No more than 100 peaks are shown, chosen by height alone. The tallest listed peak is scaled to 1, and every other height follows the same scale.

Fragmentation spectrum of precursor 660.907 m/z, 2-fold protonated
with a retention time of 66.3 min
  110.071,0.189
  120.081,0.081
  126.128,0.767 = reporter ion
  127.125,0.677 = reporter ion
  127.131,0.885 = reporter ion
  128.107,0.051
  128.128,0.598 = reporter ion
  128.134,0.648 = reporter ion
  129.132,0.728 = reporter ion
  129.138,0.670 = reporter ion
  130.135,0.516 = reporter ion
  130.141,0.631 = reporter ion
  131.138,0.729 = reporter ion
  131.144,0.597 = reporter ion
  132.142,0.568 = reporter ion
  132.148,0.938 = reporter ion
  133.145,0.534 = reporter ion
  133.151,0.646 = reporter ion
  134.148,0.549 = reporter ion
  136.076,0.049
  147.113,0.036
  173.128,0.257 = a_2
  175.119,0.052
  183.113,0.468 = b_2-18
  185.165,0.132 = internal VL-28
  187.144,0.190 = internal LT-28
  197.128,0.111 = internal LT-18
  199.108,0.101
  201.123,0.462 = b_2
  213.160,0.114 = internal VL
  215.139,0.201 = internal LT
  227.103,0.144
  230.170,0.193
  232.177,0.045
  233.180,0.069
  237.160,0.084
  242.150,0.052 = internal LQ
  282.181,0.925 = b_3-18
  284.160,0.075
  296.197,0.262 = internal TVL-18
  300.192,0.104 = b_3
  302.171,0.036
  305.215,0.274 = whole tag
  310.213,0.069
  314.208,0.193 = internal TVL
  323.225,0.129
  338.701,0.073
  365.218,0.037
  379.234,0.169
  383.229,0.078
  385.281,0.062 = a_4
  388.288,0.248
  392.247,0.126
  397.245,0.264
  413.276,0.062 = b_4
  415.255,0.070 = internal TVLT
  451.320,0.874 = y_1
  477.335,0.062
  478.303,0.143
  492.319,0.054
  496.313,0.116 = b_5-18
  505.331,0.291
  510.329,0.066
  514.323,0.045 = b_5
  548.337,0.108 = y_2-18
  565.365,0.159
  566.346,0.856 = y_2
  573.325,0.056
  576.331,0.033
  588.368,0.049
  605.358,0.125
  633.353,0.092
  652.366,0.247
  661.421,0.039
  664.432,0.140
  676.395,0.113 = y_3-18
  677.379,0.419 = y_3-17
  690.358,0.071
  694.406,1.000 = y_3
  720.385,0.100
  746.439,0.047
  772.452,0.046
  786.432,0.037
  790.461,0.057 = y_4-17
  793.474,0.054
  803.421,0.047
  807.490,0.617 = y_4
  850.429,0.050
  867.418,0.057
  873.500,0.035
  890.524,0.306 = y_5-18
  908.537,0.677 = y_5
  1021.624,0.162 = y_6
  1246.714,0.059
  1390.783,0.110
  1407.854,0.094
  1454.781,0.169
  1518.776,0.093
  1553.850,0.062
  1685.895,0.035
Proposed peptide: VTVLTLQDK[TMTpro]
Confidence in the match: confident, 99%
Modifications: a TMTpro tag on K9
Share of listed intensity explained: 80%
Backbone bonds with an ion: 7 of 8
Source protein: SUMO-activating enzyme subunit 2 (Uba2, B1WC32)
Location: 458-466
Protein's organism: Rattus norvegicus
Observed mass: 1319.799 Da

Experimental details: The biological source of the sample is Rattus norvegicus. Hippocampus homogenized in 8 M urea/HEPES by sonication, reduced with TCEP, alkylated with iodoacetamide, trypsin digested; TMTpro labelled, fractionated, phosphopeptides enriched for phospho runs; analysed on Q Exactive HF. The sample: material: hippocampus; time: young adult (8 weeks old at start); tmt mix: ethanol gavage and water gavage rats; fraction: 2. The peptides result from digestion with trypsin. Measured on Q Exactive HF.